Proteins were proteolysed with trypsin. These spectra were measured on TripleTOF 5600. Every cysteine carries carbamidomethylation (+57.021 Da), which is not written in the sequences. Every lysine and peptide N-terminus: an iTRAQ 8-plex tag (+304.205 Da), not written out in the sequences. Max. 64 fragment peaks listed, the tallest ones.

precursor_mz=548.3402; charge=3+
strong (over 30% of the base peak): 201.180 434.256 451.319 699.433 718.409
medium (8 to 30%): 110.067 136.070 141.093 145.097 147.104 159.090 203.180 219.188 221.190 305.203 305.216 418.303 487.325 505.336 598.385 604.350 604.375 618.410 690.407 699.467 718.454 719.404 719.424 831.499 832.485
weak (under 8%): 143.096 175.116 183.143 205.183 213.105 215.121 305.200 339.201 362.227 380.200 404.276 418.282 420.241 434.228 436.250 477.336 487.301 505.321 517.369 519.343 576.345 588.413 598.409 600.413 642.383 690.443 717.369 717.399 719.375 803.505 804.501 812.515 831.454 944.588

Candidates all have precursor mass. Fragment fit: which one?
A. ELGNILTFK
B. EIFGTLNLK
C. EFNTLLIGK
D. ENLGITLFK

Selected: A, ELGNILTFK.

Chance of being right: 0.99
Assignments: {"434.256": "b1", "451.319": "y1", "519.343": "a2", "598.385": "y2", "604.350": "b3", "690.407": "a4", "699.433": "y3", "718.409": "b4", "812.515": "y4", "831.499": "b5", "944.588": "b6"}